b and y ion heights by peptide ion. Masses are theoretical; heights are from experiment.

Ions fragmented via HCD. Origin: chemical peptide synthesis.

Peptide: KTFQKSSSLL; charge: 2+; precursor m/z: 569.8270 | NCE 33
-----
(132.102,0.579) "y1"
(230.150,0.211) "b2"
(245.186,0.579) "y2"
(404.222,0.263) "b7++"
(504.280,0.526) "b9++"
(505.277,0.263) "b4"
(633.372,0.631) "b5"
(634.377,0.789) "y6"
(762.436,0.263) "y7"
(807.436,0.211) "b7"
(894.468,0.895) "b8"
(909.504,1.000) "y8"
(1007.552,0.369) "b9"
(1010.552,0.789) "y9"
-----

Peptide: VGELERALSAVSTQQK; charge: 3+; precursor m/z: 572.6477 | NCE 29
-----
(147.113,0.030) "y1"
(157.097,0.130) "b2"
(275.171,0.040) "y2"
(286.140,0.080) "b3"
(345.693,0.030) "y6++"
(378.206,0.030) "b7++"
(403.230,0.030) "y3"
(434.748,0.020) "b8++"
(478.264,0.040) "b9++"
(504.278,0.090) "y4"
(513.783,0.040) "b10++"
(591.310,0.440) "y5"
(594.838,0.050) "y11++"
(659.360,0.130) "y12++"
(690.378,0.170) "y6"
(715.902,0.250) "y13++"
(755.405,0.100) "b7"
(761.415,0.090) "y7"
(780.423,0.300) "y14++"
(808.934,1.000) "y15++"
(848.447,0.180) "y8"
(868.489,0.050) "b8"
(955.521,0.040) "b9"
(1026.558,0.190) "b10"
-----

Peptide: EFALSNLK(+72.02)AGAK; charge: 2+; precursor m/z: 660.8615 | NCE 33
-----
(147.113,0.075) "y1"
(218.150,0.032) "y2"
(275.171,0.146) "y3"
(277.118,0.288) "b2"
(346.208,0.315) "y4"
(348.155,0.207) "b3"
(387.229,0.006) "y7++"
(430.745,0.006) "y8++"
(461.239,0.009) "b4"
(487.287,0.020) "y9++"
(523.779,0.282) "b9++"
(546.325,0.258) "y5"
(548.271,0.007) "b5"
(659.409,0.152) "y6"
(662.314,0.008) "b6"
(773.452,0.281) "y7"
(775.398,0.010) "b7"
(860.484,1.000) "y8"
(973.568,0.355) "y9"
(1044.605,0.338) "y10"
(1046.552,0.502) "b9"
(1191.673,0.007) "y11"
-----

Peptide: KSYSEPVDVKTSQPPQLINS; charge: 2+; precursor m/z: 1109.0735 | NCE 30
-----
(216.134,0.020) "b2"
(220.093,0.040) "y2"
(333.177,0.010) "y3"
(379.198,0.050) "b3"
(466.230,0.030) "b4"
(595.272,0.340) "b5"
(671.372,0.100) "y6"
(692.325,0.010) "b6"
(768.425,1.000) "y7"
(773.891,0.030) "b14++"
(791.393,0.090) "b7"
(822.417,0.020) "b15++"
(886.447,0.130) "b16++"
(896.484,0.020) "y8"
(906.420,0.200) "b8"
(919.978,0.020) "y17++"
(942.989,0.260) "b17++"
(983.516,0.020) "y9"
(999.531,0.290) "b18++"
(1005.489,0.140) "b9"
(1056.552,0.120) "b19++"
(1084.563,0.020) "y10"
(1133.584,0.070) "b10"
(1212.658,0.060) "y11"
(1234.631,0.030) "b11"
(1311.727,0.060) "y12"
(1321.663,0.040) "b12"
(1426.754,0.030) "y13"
(1449.722,0.160) "b13"
-----

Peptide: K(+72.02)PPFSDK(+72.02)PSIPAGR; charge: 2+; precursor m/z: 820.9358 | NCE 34
-----
(175.119,1.000) "y1"
(232.140,0.058) "y2"
(298.176,0.199) "b2"
(395.229,0.084) "b3"
(400.230,0.486) "y4"
(623.825,0.044) "y11++"
(697.399,0.418) "y7"
(720.878,0.171) "y13++"
(744.356,0.083) "b6"
(897.515,0.263) "y8"
(944.472,0.084) "b7"
(1012.542,0.074) "y9"
(1099.574,0.122) "y10"
(1343.695,0.320) "y12"
-----

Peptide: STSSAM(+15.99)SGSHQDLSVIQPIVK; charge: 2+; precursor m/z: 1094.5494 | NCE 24
-----
(246.181,0.130) "y2"
(456.318,1.000) "y4"
(584.377,0.270) "y5"
(697.461,0.190) "y6"
(746.323,0.070) "b15++"
(796.529,0.070) "y7"
(802.865,0.090) "b16++"
(804.441,0.060) "y15++"
(866.894,0.130) "b17++"
(877.959,0.160) "y16++"
(883.561,0.170) "y8"
(913.477,0.140) "y17++"
(915.420,0.080) "b18++"
(949.368,0.120) "b10"
(956.993,0.070) "y18++"
(971.962,0.090) "b19++"
(996.645,0.150) "y9"
(1000.510,0.170) "y19++"
(1021.497,0.150) "b20++"
(1077.427,0.070) "b11"
(1111.672,0.110) "y10"
(1192.453,0.110) "b12"
(1239.731,0.100) "y11"
(1305.538,0.150) "b13"
(1376.790,0.130) "y12"
(1392.570,0.080) "b14"
(1463.822,0.050) "y13"
(1491.638,0.110) "b15"
(1520.843,0.090) "y14"
(1604.722,0.330) "b16"
(1607.875,0.100) "y15"
(1732.781,0.560) "b17"
-----